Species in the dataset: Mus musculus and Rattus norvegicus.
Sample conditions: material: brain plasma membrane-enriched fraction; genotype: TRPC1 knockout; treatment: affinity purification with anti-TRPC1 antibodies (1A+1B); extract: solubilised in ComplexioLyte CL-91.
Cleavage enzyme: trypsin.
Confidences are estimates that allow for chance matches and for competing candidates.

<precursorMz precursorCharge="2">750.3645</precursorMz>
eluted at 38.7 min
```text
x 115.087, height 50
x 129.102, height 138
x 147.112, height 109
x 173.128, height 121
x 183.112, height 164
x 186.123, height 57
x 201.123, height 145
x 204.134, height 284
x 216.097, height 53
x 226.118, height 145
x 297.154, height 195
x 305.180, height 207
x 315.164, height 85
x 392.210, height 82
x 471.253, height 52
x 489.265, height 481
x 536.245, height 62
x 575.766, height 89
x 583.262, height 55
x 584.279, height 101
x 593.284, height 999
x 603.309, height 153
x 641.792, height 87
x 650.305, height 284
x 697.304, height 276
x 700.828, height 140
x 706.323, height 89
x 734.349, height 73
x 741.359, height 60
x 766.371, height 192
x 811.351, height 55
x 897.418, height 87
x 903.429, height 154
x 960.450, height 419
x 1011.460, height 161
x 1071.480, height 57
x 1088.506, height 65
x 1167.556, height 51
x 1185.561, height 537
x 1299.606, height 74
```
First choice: VTNPQGHYNPSTGK
Estimated confidence: secure
PTMs: none
Elemental formula: C64H98N20O22
Calculated monoisotopic mass: 1498.7165 Da
Error: -1.3 ppm
Explained intensity: 96%
Cleavages seen: 13 of 13
Observed mass: 1498.714 Da
Specificity: one end was not made by the enzyme
Residues the ladder does not order: none
Assigned peaks:
```text
x 115.087, height 50, assignment unassigned
x 129.102, height 138, assignment y1-H2O
x 147.112, height 109, assignment y1
x 173.128, height 121, assignment a2
x 183.112, height 164, assignment b2-H2O
x 186.123, height 57, assignment y2-H2O
x 201.123, height 145, assignment b2
x 204.134, height 284, assignment y2
x 216.097, height 53, assignment internal-TN
x 226.118, height 145, assignment internal-PQ
x 297.154, height 195, assignment b3-H2O
x 305.180, height 207, assignment y3
x 315.164, height 85, assignment b3
x 392.210, height 82, assignment y4
x 471.253, height 52, assignment y5-H2O
x 489.265, height 481, assignment y5
x 536.245, height 62, assignment y10-NH3^2+
x 575.766, height 89, assignment unassigned
x 583.262, height 55, assignment internal-PQGHY
x 584.279, height 101, assignment y11-H2O^2+
x 593.284, height 999, assignment y11^2+
x 603.309, height 153, assignment y6
x 641.792, height 87, assignment y12-NH3^2+
x 650.305, height 284, assignment y12^2+
x 697.304, height 276, assignment internal-PQGHYN
x 700.828, height 140, assignment y13^2+
x 706.323, height 89, assignment unassigned
x 734.349, height 73, assignment b7
x 741.359, height 60, assignment precursor-H2O^2+
x 766.371, height 192, assignment y7
x 811.351, height 55, assignment unassigned
x 897.418, height 87, assignment b8
x 903.429, height 154, assignment y8
x 960.450, height 419, assignment y9
x 1011.460, height 161, assignment b9
x 1071.480, height 57, assignment y10-NH3
x 1088.506, height 65, assignment y10
x 1167.556, height 51, assignment y11-H2O
x 1185.561, height 537, assignment y11
x 1299.606, height 74, assignment y12
```